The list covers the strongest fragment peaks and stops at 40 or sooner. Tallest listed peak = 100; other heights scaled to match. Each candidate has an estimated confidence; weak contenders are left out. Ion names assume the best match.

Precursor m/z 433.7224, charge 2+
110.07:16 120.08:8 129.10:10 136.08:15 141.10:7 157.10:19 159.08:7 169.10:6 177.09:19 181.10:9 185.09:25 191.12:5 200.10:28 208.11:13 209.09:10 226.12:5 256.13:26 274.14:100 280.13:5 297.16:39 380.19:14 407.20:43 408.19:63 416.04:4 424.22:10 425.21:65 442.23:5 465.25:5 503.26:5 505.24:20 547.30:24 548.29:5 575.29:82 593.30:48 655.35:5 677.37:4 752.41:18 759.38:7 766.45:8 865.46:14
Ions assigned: 274.14 is y3; 575.29 is b6-H2O; 425.21 is b4; 408.19 is b4-NH3; 593.30 is b6; 407.20 is b4-H2O; 297.16 is b3; 200.10 is int(AQ); 256.13 is y3-H2O; 185.09 is int(PS); 505.24 is b5-NH3; 157.10 is int(PS-CO); 177.09 is y2; 208.11 is b2-H2O; 209.09 is b2-NH3; 424.22 is y5-H2O; 141.10 is int(PA-CO); 759.38 is b8-H2O; 159.08 is y2-H2O; 169.10 is int(PA); 226.12 is b2; 442.23 is y5; 465.25 is int(PAQPA); 280.13 is b3-NH3
Possible identities:
1) QPAQPAPSA 99%
Mods: none; Explained intensity: 80%; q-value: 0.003; Source protein: Microtubule cross-linking factor 2 (MTCL2, O94964); Measured neutral mass: 865.430 Da; Residues whose order the peaks leave open: Q1-P2, P5-A6, S8-A9

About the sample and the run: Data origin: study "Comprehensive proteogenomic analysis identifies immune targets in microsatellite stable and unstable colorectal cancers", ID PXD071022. The sample was taken from Homo sapiens. Sample details: material: primary tumor tissue (colon); clinical group: colorectal adenocarcinoma; extract: HLA class I peptides (W6/32 immunoprecipitation). There was no protease digestion in this experiment. Analysis was carried out on Orbitrap Ascend.